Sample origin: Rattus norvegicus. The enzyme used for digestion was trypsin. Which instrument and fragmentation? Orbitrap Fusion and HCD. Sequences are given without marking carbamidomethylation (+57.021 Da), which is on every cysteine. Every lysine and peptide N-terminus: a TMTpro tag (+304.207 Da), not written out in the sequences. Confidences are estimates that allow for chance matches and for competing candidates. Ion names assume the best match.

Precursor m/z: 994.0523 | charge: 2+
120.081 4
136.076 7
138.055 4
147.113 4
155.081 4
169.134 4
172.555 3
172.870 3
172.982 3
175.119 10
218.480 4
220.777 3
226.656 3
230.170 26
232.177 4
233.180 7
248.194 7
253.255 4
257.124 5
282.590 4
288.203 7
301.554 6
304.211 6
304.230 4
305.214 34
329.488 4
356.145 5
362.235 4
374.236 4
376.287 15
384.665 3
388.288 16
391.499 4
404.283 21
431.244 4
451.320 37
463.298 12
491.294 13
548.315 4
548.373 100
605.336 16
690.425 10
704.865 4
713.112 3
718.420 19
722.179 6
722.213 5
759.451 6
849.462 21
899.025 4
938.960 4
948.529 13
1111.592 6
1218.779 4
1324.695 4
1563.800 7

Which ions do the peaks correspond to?
136.076 -> Imm-Y, 305.214 -> whole tag, 451.320 -> y1, 463.298 -> a1, 491.294 -> b1, 548.315 -> b2, 548.373 -> y2, 605.336 -> b3, 690.425 -> a4, 718.420 -> b4, 849.462 -> b5, 948.529 -> b6, 1111.592 -> b7, 1324.695 -> b9

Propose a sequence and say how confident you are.
- WGGIMVYNVDPK: confident